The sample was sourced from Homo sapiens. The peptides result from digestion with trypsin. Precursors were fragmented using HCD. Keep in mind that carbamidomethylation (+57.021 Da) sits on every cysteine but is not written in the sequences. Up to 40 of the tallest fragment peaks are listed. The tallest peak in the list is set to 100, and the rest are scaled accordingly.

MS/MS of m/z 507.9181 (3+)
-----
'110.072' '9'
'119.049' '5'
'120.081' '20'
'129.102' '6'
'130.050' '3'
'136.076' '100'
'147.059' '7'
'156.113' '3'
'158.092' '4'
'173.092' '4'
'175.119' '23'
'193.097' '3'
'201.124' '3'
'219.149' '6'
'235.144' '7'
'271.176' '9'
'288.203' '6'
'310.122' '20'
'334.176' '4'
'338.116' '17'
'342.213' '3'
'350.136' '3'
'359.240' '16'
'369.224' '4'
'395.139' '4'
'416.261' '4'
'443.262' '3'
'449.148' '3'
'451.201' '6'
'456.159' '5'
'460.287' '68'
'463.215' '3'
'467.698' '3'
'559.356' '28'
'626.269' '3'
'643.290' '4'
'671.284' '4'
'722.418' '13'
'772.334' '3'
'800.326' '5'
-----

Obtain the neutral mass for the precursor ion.
Applying (m/z − 1.00728) × 3 yields 1520.732 Da.

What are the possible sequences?
(+43.01)-MYLGYEYVTAIR
Certainty: high
Competing matches: none found

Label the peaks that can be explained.
136.076  Y immonium
147.059  a1
158.092  y1-NH3
173.092  int(TA)
175.119  y1
201.124  int(VT)
271.176  y2-NH3
288.203  y2
310.122  a2
334.176  int(YLG)
338.116  b2
342.213  y3-NH3
350.136  int(GYE)
359.240  y3
443.262  y4-NH3
451.201  b3
460.287  y4
463.215  int(LGYE)
559.356  y5
643.290  a5
671.284  b5
722.418  y6
772.334  a6
800.326  b6

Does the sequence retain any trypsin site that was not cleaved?
No, none.